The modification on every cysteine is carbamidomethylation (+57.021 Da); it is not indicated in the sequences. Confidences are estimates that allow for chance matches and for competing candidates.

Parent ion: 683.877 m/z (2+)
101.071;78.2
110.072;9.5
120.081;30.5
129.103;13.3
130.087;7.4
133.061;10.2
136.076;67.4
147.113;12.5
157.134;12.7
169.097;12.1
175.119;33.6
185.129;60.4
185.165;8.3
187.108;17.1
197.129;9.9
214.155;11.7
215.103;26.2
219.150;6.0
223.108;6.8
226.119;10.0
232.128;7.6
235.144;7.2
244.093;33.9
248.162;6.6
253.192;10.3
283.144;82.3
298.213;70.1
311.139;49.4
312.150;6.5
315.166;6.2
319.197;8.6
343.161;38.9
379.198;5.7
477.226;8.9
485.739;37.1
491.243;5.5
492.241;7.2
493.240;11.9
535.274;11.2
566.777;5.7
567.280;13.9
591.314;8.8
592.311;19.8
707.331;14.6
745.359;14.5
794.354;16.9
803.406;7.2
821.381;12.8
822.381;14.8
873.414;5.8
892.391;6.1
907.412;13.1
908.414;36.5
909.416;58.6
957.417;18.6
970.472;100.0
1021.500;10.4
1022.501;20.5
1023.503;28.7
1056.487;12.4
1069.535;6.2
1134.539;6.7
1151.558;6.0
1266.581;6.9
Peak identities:
| m/z | ion |
|---|---|
| 101.07 | Q immonium |
| 157.13 | a2 |
| 175.12 | y1 |
| 185.13 | b2 |
| 298.21 | b3 |
| 477.23 | y10-NH3++ |
| 485.74 | y10++ |
| 535.27 | y11++ |
| 745.36 | y8 |
| 873.41 | y9 |
| 970.47 | y10 |
| 1069.54 | y11 |
First choice: ALLVPQGQEAAGGR (fairly high)
PTMs: none
Molecular formula: C58H99N19O19
Precursor neutral mass: 1365.739 Da
Order not fixed by the main ion series: A1-L2, G7-G13
Looks chimeric with: YFVYSGDTDATK (2+, m/z 683.81): y1 147.11, y2 248.16, b2 311.14, y3 319.20, y8 794.35, y9 957.42, y10 1056.49

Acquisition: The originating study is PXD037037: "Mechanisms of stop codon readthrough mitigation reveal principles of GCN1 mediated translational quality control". Species listed for the study: Caenorhabditis elegans and Homo sapiens. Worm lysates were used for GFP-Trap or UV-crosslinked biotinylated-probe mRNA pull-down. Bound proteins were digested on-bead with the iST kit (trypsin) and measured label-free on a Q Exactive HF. The protease used was trypsin. How were the spectra acquired? On Q Exactive HF, using HCD.